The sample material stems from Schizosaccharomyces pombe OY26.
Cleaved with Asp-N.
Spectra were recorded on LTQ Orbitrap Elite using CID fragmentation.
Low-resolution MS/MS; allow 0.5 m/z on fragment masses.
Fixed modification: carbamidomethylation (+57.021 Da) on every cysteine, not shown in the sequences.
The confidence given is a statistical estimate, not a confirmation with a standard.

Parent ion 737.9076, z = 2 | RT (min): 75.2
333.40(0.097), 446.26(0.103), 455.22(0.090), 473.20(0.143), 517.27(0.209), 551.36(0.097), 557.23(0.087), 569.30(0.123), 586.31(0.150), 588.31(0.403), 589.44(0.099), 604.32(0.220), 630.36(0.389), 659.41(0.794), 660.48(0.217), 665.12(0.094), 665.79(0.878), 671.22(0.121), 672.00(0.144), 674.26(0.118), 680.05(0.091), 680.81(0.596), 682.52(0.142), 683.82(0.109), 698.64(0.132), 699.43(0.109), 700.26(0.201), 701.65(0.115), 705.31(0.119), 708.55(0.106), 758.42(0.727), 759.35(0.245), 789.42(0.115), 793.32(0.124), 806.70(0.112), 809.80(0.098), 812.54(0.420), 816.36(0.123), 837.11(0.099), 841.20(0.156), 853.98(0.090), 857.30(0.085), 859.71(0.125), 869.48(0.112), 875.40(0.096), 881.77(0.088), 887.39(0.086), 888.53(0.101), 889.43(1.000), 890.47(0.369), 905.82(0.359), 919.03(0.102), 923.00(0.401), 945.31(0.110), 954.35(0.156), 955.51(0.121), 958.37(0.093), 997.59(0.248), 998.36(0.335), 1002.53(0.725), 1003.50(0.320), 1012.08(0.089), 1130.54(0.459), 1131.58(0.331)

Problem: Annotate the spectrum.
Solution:
- 446.26: y4
- 517.27: y5 +A
- 588.31: y6 +A
- 659.41: y7 +A
- 758.42: y8 +V
- 889.43: y9 +M
- 1002.53: y10 +L
- 1130.54: y11 +Q
- 630.36: y12(2+) +K
- 473.20: b4
- 586.31: b5 +L
- 816.36: b7 +MV
- 887.39: b8 +A
- 455.22: b4-H2O
- 569.30: b5-NH3
- 700.26: b6-NH3
- 869.48: b8-H2O
- 589.44: y6+i
- 660.48: y7+i
- 759.35: y8+i
- 890.47: y9+i
- 1003.50: y10+i
- 1131.58: y11+i

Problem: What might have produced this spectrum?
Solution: DTKQLMVAAAIGTR, 99%

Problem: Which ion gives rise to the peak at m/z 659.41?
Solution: The identity of the m/z 659.41 peak is y7: the last 7 residues (AAAIGTR), charge 1+.

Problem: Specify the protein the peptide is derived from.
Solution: Inosine-5'-monophosphate dehydrogenase (gua1, O14344), residues 246 to 259.

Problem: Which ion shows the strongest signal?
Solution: That's y9 at m/z 889.43, in other words the last 9 residues (MVAAAIGTR), charge 1+.

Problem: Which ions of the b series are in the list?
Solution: b4, b5, b7 and b8.